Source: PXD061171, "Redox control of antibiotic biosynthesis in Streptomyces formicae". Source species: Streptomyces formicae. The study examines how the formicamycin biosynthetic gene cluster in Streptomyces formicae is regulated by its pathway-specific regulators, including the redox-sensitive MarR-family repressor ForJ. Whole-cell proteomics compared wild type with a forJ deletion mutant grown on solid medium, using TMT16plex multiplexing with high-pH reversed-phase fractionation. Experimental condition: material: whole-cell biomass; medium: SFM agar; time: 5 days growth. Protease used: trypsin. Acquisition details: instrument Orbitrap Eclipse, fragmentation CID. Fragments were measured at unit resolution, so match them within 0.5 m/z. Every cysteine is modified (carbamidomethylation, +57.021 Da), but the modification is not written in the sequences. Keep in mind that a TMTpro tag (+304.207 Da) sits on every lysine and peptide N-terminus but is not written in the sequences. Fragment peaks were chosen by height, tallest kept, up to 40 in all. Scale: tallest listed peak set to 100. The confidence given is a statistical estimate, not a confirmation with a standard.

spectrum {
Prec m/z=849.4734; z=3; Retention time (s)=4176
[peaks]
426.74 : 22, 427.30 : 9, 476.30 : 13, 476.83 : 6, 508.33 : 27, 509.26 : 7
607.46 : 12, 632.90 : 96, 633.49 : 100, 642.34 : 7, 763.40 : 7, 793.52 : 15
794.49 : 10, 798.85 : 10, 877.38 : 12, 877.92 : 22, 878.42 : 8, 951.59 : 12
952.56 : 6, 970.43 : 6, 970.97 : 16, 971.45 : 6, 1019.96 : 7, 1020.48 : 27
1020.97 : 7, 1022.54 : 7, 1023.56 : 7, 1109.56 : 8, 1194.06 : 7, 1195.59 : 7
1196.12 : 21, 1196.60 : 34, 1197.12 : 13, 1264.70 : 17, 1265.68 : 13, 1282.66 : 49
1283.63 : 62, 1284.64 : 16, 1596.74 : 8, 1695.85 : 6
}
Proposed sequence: KDVPTDPYGGDWVGK, 99%
Formula: C98[13C]21H183N21[15N]6O33
Calculated mass: 2545.3998 Da
Precursor error: -0.6 ppm
Bond coverage: 7 of 14
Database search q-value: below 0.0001
Protein match: Outer membrane stress sensor protease DegS (KY5_2774, A0A291Q840)
Residues: 354-368
Precursor neutral mass: 2545.398 Da
Fragment ions:
  426.74 b2^2
  476.30 b3^2
  508.33 y2
  509.26 y2 13C
  607.46 y3
  632.90 b6^2
  642.34 y9^2
  763.40 b8^2
  793.52 y4
  798.85 y12^2
  877.92 b11^2
  951.59 b3
  952.56 b3 13C
  970.97 b12^2
  1020.48 b13^2
  1022.54 y7
  1264.70 b6
  1265.68 b6 13C
  1282.66 y9